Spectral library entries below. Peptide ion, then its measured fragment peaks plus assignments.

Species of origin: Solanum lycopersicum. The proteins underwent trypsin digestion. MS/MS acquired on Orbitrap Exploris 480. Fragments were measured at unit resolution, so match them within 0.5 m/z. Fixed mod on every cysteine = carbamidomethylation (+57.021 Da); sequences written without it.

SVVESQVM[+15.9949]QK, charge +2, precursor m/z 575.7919
129.1 = 120 <y_1-H2O>; 147.1 = 64 <y_1>; 159.0 = 1000 <a_2>; 171.1 = 111; 173.1 = 67; 175.1 = 95; 187.1 = 506 <b_2>; 201.1 = 210; 213.0 = 71; 226.0 = 64;
229.1 = 161; 241.2 = 104; 257.2 = 54; 258.2 = 81 <a_3 or y_2-NH3>; 266.0 = 61; 275.1 = 55 <y_2>; 286.2 = 78 <b_3>; 316.2 = 80; 327.1 = 75; 358.2 = 140;
366.9 = 56; 372.2 = 132; 375.3 = 92; 380.1 = 55; 383.8 = 90; 391.1 = 70; 393.6 = 62; 394.9 = 75; 403.1 = 59; 411.4 = 69;
414.9 = 79; 416.6 = 58; 419.2 = 55; 422.1 = 324 <y_3>; 423.2 = 58 <y_3 isotope>; 424.0 = 73; 425.4 = 55; 426.7 = 96; 439.9 = 101; 442.3 = 71;
443.8 = 105; 444.8 = 125; 447.7 = 65; 451.0 = 82; 452.9 = 74; 454.5 = 73; 456.3 = 68; 457.3 = 81; 458.3 = 55; 461.8 = 118;
462.8 = 65; 464.9 = 54; 468.1 = 54; 469.9 = 81; 475.8 = 75; 476.8 = 91; 477.8 = 74; 479.7 = 94; 485.1 = 99; 486.4 = 65;
487.3 = 63; 488.2 = 88; 491.5 = 58; 493.5 = 80; 499.4 = 68; 503.3 = 70; 504.5 = 99; 510.2 = 56; 511.1 = 86; 514.4 = 56;
516.4 = 55; 521.3 = 203 <y_4>; 522.2 = 114; 527.5 = 112; 531.4 = 80; 539.4 = 72; 541.4 = 68; 544.5 = 70; 557.0 = 88; 558.0 = 175;
558.9 = 70; 560.0 = 78; 567.2 = 73; 605.4 = 75; 632.2 = 95; 649.4 = 79 <y_5>; 672.4 = 159; 736.3 = 425 <y_6>; 737.4 = 130 <y_6 isotope>; 748.3 = 57;
783.4 = 54; 801.3 = 191; 847.3 = 115; 860.6 = 80; 865.4 = 294 <y_7>; 866.5 = 137 <y_7 isotope>; 900.4 = 215; 901.4 = 58; 964.4 = 398 <y_8>; 965.5 = 106 <y_8 isotope>
Est. probability: 99%

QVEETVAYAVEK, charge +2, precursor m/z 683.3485
129.1 = 293; 130.1 = 167; 136.0 = 174 <immonium Y>; 143.1 = 193; 147.0 = 299 <y_1>; 155.0 = 194; 171.1 = 218; 173.2 = 671; 174.2 = 155; 175.1 = 204;
182.1 = 333; 183.1 = 1000; 188.1 = 220; 198.1 = 279; 199.0 = 142; 200.1 = 850 <a_2>; 201.2 = 405; 210.1 = 168 <b_2-H2O>; 211.1 = 283 <b_2-NH3>; 216.1 = 256;
221.0 = 164; 225.1 = 187; 228.2 = 247 <b_2>; 229.1 = 167; 235.1 = 138; 241.1 = 216; 258.1 = 321; 259.1 = 289; 271.1 = 137; 276.2 = 275 <y_2>;
306.1 = 180; 315.1 = 227; 324.2 = 176; 339.2 = 151 <b_3-H2O>; 340.1 = 299 <b_3-NH3>; 341.0 = 185; 342.2 = 310; 343.1 = 143; 355.0 = 305; 358.3 = 207;
359.1 = 358; 375.2 = 474 <y_3>; 383.3 = 143; 405.1 = 229; 413.2 = 146; 423.3 = 167; 429.0 = 263; 441.3 = 164; 443.2 = 149; 446.2 = 564 <y_4>;
447.2 = 137 <y_4 isotope>; 468.1 = 137 <b_4-H2O>; 488.2 = 150; 512.2 = 177; 533.1 = 166; 534.2 = 188; 546.3 = 370; 547.3 = 205; 551.2 = 203; 552.1 = 239;
553.2 = 150; 569.1 = 248; 570.2 = 263 <b_5-NH3>; 597.0 = 148; 598.2 = 145; 609.2 = 374 <y_5>; 623.0 = 135; 647.3 = 362; 648.3 = 377; 665.5 = 384;
674.4 = 439 <precursor-H2O²⁺>; 680.3 = 647 <y_6>; 681.3 = 231 <y_6 isotope>; 706.4 = 173; 707.3 = 158; 739.3 = 246 <b_7-H2O>; 740.4 = 167; 760.5 = 219; 761.4 = 359; 779.4 = 494 <y_7>;
820.5 = 235; 880.5 = 564 <y_8>; 881.5 = 228 <y_8 isotope>; 902.5 = 248; 903.3 = 174; 920.4 = 252 <b_8>; 921.4 = 513; 922.4 = 262; 973.4 = 316 <b_9-H2O>; 1009.5 = 353 <y_9>;
1010.5 = 140 <y_9 isotope>; 1035.6 = 200; 1049.5 = 254; 1050.5 = 943; 1051.5 = 473; 1138.5 = 548 <y_10>; 1139.4 = 224 <y_10 isotope>; 1149.6 = 422; 1150.5 = 182; 1164.5 = 173
Est. probability: 99%

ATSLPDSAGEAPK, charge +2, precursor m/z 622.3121
145.2 = 90; 147.1 = 145 <y_1>; 155.0 = 142 <b_2-H2O>; 157.0 = 111; 170.9 = 116; 173.1 = 227 <b_2>; 175.1 = 138; 213.3 = 110; 214.0 = 85; 216.1 = 89;
216.9 = 79; 224.2 = 215; 226.1 = 83 <y_2-H2O>; 231.1 = 83; 242.0 = 469 <b_3-H2O>; 244.3 = 108; 249.0 = 113; 254.0 = 117; 260.1 = 147 <b_3>; 262.1 = 296;
263.1 = 103; 271.1 = 106; 272.1 = 77; 287.1 = 96; 289.3 = 77; 294.1 = 87; 314.2 = 74; 315.2 = 158 <y_3>; 316.9 = 92; 319.1 = 86;
326.2 = 165; 327.2 = 105; 328.0 = 73; 340.3 = 82; 344.1 = 199; 345.2 = 82; 347.4 = 80; 350.1 = 93; 352.9 = 86; 355.2 = 206 <b_4-H2O>;
363.0 = 89; 365.1 = 110; 367.9 = 79; 371.0 = 84; 373.1 = 103 <b_4>; 374.4 = 82; 378.0 = 77; 381.2 = 157; 388.5 = 72; 394.0 = 73;
409.0 = 74; 410.2 = 103; 414.7 = 105; 419.1 = 127; 421.2 = 80; 423.0 = 200; 428.9 = 122; 430.4 = 101; 431.1 = 81; 436.2 = 161 <y_9²⁺>;
437.4 = 180; 447.0 = 90; 449.3 = 121; 452.2 = 156 <b_5-H2O>; 460.2 = 82; 474.2 = 162; 487.1 = 88; 492.5 = 91; 493.1 = 97; 494.3 = 119;
501.2 = 174 <y_5>; 503.8 = 78; 506.2 = 96; 525.5 = 94; 541.4 = 87; 557.2 = 134; 559.3 = 146; 561.1 = 127; 569.1 = 120; 576.5 = 76;
587.2 = 96; 594.4 = 240; 604.3 = 253; 605.2 = 493; 613.6 = 106 <precursor-H2O²⁺>; 628.1 = 187; 629.1 = 103; 659.4 = 160 <y_7>; 660.4 = 218; 772.4 = 71 <a_9>;
773.6 = 72; 871.4 = 1000 <y_9>; 872.3 = 533 <y_9 isotope>; 873.4 = 107; 901.6 = 156; 944.8 = 71; 1030.6 = 77; 1071.3 = 112; 1144.4 = 71; 1229.1 = 127
Est. probability: 99%